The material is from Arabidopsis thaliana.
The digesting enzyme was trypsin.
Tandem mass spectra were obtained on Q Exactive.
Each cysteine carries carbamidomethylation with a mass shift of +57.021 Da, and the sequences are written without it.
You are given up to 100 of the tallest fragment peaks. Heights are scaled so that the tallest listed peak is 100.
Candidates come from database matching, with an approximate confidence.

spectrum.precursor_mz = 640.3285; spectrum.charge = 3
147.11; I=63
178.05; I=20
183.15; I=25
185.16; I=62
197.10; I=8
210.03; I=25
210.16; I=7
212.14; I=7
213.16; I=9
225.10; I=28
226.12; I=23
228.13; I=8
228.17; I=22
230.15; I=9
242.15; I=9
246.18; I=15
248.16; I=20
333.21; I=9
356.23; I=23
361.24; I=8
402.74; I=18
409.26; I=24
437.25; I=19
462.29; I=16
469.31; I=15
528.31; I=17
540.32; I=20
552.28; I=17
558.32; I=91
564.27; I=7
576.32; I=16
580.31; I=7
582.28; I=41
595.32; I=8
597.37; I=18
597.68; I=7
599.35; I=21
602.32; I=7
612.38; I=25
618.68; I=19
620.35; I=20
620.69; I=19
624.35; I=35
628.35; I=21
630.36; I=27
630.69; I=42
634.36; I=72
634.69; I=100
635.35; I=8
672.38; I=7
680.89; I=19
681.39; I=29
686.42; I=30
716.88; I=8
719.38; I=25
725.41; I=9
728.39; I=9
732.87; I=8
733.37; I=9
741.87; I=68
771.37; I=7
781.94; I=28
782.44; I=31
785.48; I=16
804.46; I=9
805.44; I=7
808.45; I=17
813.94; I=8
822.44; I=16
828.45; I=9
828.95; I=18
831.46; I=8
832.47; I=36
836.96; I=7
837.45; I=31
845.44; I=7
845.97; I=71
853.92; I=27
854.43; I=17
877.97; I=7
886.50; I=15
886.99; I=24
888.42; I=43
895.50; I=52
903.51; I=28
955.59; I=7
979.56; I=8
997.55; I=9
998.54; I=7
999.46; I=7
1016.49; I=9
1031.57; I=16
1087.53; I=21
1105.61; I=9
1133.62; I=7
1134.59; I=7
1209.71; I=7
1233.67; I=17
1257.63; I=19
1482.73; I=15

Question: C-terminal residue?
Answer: It is lysine (K).

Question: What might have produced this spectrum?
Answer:
#1 VISHPQGLAQCEHTLTK	0.90

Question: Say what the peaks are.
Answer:
ion	m/z
y1	147.11
a2	185.16
b2	213.16
y2-H2O	230.15
internal GLA	242.15
y2	248.16
y3	361.24
a4	409.26
b4	437.25
y4	462.29
internal PQGLAQ	595.32
y5	599.35
b7	719.38
y6	728.39
y13-H2O²⁺	732.87
y13-H2O²⁺+i	733.37
y13²⁺	741.87
b14-NH3²⁺	771.37
b8	832.47
y15²⁺	853.92
y7	888.42
b9	903.51
y8-NH3	999.46
y8	1016.49
b10	1031.57
y9	1087.53
y11	1257.63
y13	1482.73

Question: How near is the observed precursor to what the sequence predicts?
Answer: Computed m/z 640.3316, giving -4.9 ppm error.

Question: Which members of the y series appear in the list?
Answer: y1, y2, y3, y4, y5, y6, y7, y8, y9, y11, y13 and y15.